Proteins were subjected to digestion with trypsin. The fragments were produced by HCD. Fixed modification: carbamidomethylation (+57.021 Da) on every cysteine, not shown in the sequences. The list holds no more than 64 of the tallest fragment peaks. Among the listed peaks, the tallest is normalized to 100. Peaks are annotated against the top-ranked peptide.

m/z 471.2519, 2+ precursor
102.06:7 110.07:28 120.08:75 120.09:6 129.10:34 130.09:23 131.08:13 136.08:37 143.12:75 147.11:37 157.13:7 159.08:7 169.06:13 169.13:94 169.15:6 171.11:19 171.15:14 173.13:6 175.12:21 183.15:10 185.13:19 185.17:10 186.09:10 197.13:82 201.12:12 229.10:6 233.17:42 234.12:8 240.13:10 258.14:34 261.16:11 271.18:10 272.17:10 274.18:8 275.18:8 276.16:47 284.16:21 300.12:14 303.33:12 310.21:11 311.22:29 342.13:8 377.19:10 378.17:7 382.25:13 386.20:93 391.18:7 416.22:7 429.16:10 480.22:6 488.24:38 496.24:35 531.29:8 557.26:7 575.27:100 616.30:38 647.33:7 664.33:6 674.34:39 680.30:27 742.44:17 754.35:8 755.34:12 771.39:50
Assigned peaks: 147.11 (y1), 276.16 (y2), 391.18 (y3), 488.24 (y4), 575.27 (y5), 674.34 (y6), 771.39 (y7), 386.20 (y7^2+), 171.11 (b2), 129.10 (y1-H2O), 130.09 (y1-NH3), 258.14 (y2-H2O), 557.26 (y5-H2O), 377.19 (y7-H2O^2+), 143.12 (a2), 284.16 (int PVS), 300.12 (int SPD), 310.21 (int LPV), 342.13 (int PDE), 429.16 (int SPDE), 496.24 (int PVSPD), 102.06 (imm E)
Assignment: GLPVSPDEK (prob. 0.99)
Chemical formula: C41H68N10O15 | Calculated monoisotopic mass: 940.4866 Da | Mass error: +2.8 ppm | Bond coverage: 7 of 8 | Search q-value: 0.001 | Precursor neutral mass: 940.489 Da | Termini: one end was not made by the enzyme | Stretches of unproven order: G1-L2